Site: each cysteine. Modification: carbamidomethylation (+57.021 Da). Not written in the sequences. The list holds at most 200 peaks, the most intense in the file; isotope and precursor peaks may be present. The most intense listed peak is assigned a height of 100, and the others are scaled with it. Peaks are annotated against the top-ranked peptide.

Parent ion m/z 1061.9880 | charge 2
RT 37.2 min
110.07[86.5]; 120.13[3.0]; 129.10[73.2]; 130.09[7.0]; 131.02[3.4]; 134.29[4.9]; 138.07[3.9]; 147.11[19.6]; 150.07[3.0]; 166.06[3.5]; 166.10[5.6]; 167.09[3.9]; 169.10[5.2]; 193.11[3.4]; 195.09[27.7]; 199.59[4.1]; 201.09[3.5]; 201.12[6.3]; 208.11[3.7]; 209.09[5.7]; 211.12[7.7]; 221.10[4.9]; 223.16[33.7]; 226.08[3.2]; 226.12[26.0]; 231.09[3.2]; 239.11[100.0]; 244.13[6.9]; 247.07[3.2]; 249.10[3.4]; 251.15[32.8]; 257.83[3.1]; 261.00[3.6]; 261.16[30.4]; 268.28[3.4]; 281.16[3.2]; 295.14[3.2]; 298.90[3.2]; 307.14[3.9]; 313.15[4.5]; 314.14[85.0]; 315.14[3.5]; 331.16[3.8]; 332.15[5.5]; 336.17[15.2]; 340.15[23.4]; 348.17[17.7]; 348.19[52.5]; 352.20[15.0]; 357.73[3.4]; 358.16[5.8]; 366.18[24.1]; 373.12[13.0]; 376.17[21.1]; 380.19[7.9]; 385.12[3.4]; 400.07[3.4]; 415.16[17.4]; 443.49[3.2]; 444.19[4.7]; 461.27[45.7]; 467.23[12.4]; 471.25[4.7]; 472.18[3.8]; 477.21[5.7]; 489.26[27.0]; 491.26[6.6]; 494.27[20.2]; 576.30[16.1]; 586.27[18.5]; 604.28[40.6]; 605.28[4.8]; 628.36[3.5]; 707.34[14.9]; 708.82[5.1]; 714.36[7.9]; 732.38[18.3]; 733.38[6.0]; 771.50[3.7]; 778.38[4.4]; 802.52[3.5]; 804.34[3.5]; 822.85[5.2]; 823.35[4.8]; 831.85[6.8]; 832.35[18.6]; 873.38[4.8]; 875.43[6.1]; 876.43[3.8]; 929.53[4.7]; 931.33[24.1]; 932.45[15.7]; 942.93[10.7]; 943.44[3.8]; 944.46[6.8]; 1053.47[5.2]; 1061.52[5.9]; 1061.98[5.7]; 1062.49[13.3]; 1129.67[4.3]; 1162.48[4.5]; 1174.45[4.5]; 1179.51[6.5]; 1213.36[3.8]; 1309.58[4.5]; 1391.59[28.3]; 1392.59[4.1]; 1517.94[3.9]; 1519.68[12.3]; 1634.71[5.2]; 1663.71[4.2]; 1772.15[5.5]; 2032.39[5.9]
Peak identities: y1 +K (147.11), y2 +N (261.16), y3 +S (348.19), y4 +I (461.27), y5 +D (576.30), y6 +M (707.34), y7 +A (778.38), y8 +P (875.43), y9 +G (932.45), y11 +CS (1179.51), y13 +PD (1391.59), y14 +K (1519.68), y15 +D (1634.71), y17^2 +HI (942.93), b2 +HT (239.11), b3 +H (376.17), b4 +I (489.26), b5 +D (604.28), b6 +K (732.38), b8 +PD (944.46), b13^2 (708.82), b15^2 +MD (831.85), y1-H2O (129.10), y1-NH3 (130.09), y2-NH3 (244.13), y3-NH3 (331.16), y11-NH3 (1162.48), b2-H2O (221.10), b3-H2O (358.16), b4-H2O (471.25), b5-H2O (586.27), b6-H2O (714.36), b15-H2O^2 (822.85), a2 (211.12), p-NH3^2 (1053.47), p^2 (1061.98), internal-PA (169.10), internal-IS (201.12), internal-HI-CO (223.16), internal-GPA (226.12), internal-MD (247.07), internal-HI (251.15), internal-SGPA (313.15), internal-THI (352.20), internal-HID (366.18), internal-PDC (373.12), internal-PAMD (415.16), internal-THID (467.23), internal-HIDK (494.27), Imm-H (110.07), b5 M+1 (605.28), b6 M+1 (733.38), b15-H2O^2 M+1 (823.35), y8 M+1 (876.43), y17^2 M+1 (943.44), p^2 M+1 (1062.49), y13 M+1 (1392.59)
Interpretation: HTHIDKPDCSGPAMDISNK
Certainty: 99%
Modified residues: only the fixed ones | Matched intensity: 71% | Cleavages seen: 15 of 18 | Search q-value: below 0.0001 | Source protein: Transmembrane 9 superfamily member 2 (Tm9sf2, P58021) | Taxon: Mus musculus | Residues the ladder does not order: H1-T2, P7-D8, C9-S10

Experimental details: The sample originates from Mus musculus. Experimental condition: fraction: SAX fraction pH 11. enzyme=trypsin. Fragmentation = HCD.